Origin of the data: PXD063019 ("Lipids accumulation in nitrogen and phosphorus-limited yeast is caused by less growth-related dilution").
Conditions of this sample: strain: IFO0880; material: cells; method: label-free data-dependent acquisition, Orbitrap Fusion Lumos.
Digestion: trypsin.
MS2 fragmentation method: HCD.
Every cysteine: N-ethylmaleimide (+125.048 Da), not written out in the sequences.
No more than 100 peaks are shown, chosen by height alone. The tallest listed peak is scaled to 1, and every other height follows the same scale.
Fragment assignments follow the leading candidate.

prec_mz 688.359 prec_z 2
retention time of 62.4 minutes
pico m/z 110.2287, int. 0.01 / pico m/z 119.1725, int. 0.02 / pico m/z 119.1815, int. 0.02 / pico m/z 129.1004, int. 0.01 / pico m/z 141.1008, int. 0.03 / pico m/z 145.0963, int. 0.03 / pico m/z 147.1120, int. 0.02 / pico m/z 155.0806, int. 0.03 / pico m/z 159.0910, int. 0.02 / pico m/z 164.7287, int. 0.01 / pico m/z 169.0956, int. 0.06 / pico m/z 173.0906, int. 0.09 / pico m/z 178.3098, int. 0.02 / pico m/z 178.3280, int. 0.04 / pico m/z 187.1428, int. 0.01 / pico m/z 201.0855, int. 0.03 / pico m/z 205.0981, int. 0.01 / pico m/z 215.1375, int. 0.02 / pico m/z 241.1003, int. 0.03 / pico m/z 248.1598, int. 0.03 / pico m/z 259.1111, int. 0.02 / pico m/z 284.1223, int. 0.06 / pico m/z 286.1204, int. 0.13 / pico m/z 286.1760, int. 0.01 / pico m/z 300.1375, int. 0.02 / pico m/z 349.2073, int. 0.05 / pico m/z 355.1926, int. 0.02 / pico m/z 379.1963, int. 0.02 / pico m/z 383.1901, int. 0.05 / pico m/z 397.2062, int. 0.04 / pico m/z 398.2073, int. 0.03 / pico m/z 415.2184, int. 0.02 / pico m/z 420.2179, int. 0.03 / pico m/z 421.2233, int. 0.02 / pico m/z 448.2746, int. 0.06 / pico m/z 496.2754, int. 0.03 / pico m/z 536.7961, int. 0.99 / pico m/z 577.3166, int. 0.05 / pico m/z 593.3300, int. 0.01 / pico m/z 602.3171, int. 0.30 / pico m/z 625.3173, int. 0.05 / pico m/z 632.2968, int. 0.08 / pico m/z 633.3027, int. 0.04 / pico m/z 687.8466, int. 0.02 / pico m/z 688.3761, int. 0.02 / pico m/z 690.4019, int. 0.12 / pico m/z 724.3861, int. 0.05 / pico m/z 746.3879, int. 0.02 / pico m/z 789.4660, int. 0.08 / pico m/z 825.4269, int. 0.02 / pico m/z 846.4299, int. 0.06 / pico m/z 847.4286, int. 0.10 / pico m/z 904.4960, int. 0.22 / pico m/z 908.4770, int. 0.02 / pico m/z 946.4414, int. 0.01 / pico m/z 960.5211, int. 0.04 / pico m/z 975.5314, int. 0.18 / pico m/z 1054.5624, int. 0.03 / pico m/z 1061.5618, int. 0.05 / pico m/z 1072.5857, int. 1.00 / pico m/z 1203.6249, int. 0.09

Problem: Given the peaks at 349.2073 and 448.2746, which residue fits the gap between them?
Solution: The two peaks differ by 99.0673; this matches valine (V), residue mass 99.0684.

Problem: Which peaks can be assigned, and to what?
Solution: y1 +K (147.1120); y2 +T (248.1598); y3 +T (349.2073); y4 +V (448.2746); y5 +E (577.3166); y6 +L (690.4019); y7 +V (789.4660); y8 +D (904.4960); y9 +A (975.5314); y10 +P (1072.5857); y10^2 (536.7961); y11 +M (1203.6249); y11^2 (602.3171); b2 +AT (173.0906); y1-H2O (129.1004); b2-H2O (155.0806); b3-H2O (286.1204); a2 (145.0963); internal PA-CO (141.1008); internal PA (169.0956); internal PAD (284.1223); internal MPA (300.1375); internal PADV (383.1901); internal PADVL (496.2754); internal PADVLE (625.3173)

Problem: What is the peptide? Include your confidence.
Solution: ATMPADVLEVTTK
ID confidence: firm
Alternative assignments: none found

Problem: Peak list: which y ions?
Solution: y1, y2, y3, y4, y5, y6, y7, y8, y9, y10 and y11.

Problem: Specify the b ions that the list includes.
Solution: b2.

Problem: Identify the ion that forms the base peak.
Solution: m/z 1072.5857 corresponds to y10, i.e. the last 10 residues (PADVLEVTTK), charge 1+.

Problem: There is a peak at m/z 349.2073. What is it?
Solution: The ion at m/z 349.2073 is y3, corresponding to the last 3 residues (TTK), charge 1+.